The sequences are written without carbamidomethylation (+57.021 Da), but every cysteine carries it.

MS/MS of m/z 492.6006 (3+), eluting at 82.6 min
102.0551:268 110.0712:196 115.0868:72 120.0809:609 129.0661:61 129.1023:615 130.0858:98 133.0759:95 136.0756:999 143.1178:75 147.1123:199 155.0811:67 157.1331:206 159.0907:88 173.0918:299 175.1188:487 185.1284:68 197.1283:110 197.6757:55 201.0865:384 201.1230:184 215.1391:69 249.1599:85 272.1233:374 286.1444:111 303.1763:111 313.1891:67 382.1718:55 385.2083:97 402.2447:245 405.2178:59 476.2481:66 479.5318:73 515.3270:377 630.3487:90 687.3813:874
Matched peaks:
y1 +R: 175.1188
y2 +Q: 303.1763
y3 +V: 402.2447
y4 +L: 515.3270
y5 +D: 630.3487
y6 +G: 687.3813
b2 +AE: 201.0865
b3 +A: 272.1233
b4 +I: 385.2083
a2: 173.0918
internal-AI-CO: 157.1331
internal-AI: 185.1284
internal-AIQY: 476.2481
imm E: 102.0551
imm Y: 136.0756
Candidate: AEAIQYIGDLVQR
Confidence in the match: 99%
Not ruled out: -
Modified residues: none; Molecular formula: C65H106N18O21; Calculated monoisotopic mass: 1474.7780 Da; Explained intensity: 62%; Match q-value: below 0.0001; Observed mass: 1474.780 Da

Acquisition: The protease used was trypsin. MS instrument: Q Exactive.